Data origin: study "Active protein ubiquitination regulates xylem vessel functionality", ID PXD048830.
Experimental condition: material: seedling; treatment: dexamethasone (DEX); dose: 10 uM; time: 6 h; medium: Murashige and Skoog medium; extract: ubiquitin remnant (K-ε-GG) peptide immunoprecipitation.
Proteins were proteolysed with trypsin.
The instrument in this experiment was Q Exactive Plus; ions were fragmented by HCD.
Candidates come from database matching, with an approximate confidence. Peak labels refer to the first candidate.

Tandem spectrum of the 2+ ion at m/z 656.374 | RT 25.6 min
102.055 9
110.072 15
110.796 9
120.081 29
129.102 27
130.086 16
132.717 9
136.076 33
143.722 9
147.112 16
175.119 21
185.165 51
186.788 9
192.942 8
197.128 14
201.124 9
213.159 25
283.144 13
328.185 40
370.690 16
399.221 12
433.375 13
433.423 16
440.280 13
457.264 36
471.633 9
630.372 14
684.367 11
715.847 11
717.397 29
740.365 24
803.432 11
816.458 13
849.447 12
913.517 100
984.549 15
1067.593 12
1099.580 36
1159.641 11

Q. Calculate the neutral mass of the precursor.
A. Neutral mass: 1310.733 Da; formula: (m/z − 1.00728) × 2.

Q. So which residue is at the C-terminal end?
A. Arginine (R)

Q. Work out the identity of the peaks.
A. y1+ +R = 175.119, y5+ = 630.372, y6+ +S = 717.397, y7+ +V = 816.458, y8+ +P = 913.517, y8++ = 457.264, y9+ +A = 984.549, y10+ +D = 1099.580, b2+ +LV = 213.159, b3+ +D = 328.185, b4+ +A = 399.221, a2+ = 185.165, internal PV = 197.128

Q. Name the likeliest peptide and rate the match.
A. LVDAPVSGGVK(gg)R
Match probability: 99%

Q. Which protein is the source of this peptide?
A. T10O22.24 (Q9LM23), residues 471 to 482; number of other genes with the same peptide: 5.

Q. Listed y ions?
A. y1, y5, y6, y7, y8, y9 and y10.